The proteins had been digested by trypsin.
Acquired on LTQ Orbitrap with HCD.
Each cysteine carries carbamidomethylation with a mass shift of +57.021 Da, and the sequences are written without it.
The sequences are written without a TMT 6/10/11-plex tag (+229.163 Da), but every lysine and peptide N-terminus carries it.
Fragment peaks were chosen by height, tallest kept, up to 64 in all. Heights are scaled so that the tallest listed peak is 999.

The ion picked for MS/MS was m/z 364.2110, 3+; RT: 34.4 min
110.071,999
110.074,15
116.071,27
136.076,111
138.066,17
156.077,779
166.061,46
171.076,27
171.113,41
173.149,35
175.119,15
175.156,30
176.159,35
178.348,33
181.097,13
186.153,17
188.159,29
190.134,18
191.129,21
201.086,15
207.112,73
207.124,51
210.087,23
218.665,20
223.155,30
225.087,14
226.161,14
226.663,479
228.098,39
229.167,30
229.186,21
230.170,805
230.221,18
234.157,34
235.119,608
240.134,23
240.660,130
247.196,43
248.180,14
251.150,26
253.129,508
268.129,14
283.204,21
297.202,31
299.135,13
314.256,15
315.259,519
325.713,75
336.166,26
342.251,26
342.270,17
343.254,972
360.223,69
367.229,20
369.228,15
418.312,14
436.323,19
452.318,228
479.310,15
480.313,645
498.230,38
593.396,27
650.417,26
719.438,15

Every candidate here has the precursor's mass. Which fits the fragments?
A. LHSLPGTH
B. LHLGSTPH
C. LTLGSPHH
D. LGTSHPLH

LHLGSTPH, choice B.

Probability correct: 99%
Ions assigned: y1 156.077 | y2 253.129 | y5 498.230 | b1 343.254 | b2 480.313 | b2 2+ 240.660 | b3 593.396 | b3 2+ 297.202 | b4 650.417 | b4 2+ 325.713 | b5 2+ 369.228 | y1-H2O 138.066 | y2-H2O 235.119 | y3-H2O 336.166 | b5-H2O 719.438 | b5-H2O 2+ 360.223 | a1 315.259 | a2 452.318 | internal LG 171.113 | internal HL-CO 223.155 | internal HL 251.150 | imm H 110.071 | cleaved tag 230.170